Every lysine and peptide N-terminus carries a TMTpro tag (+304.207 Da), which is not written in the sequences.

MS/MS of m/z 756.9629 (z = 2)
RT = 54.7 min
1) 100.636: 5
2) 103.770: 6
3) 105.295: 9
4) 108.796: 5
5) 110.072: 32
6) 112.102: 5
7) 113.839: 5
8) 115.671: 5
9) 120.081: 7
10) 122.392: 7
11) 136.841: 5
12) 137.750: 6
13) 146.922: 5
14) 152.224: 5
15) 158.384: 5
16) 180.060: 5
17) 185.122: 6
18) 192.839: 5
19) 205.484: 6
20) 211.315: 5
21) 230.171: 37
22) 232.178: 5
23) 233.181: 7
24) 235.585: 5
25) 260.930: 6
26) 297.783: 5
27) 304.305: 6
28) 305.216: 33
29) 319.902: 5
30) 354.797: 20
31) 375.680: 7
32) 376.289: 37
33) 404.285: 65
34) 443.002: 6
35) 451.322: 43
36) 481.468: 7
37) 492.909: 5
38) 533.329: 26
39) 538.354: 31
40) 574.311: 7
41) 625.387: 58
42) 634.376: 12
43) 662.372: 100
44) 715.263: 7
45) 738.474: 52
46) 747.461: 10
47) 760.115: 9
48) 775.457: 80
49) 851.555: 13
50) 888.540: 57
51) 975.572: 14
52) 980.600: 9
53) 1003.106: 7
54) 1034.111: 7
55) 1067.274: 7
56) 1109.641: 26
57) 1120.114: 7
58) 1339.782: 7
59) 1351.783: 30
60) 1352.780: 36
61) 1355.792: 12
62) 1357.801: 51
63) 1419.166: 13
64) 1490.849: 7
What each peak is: y(1) +K at 451.32, y(2) +S at 538.35, y(3) +S at 625.39, y(4) +L at 738.47, y(5) +I at 851.56, y(6) +E at 980.60, y(7) +E at 1109.64, b(1) +V at 404.29, b(2) +E at 533.33, b(3) +E at 662.37, b(4) +I at 775.46, b(5) +L at 888.54, b(6) +S at 975.57, a(1) at 376.29, a(3) at 634.38, a(4) at 747.46, tag ion at 305.22
Match: VEEILSSK - near certain
Modifications: only the fixed ones
Formula: C55[13C]14H119N11[15N]4O21
Monoisotopic mass: 1511.9056 Da
Error: +3.7 ppm
Bonds covered: 7 of 7
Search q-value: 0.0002
Source protein: Fatty acyl-CoA reductase 1 (Far1, Q922J9)
Protein positions: 56-63
Protein's organism: Mus musculus
Measured neutral mass: 1511.911 Da

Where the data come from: Species sampled: Mus musculus. Experimental condition: run type: fraction series; material: white adipose tissue; fraction: basic pH reverse phase fraction 34. Digestion was done with trypsin. Acquisition: HCD on Q Exactive HF.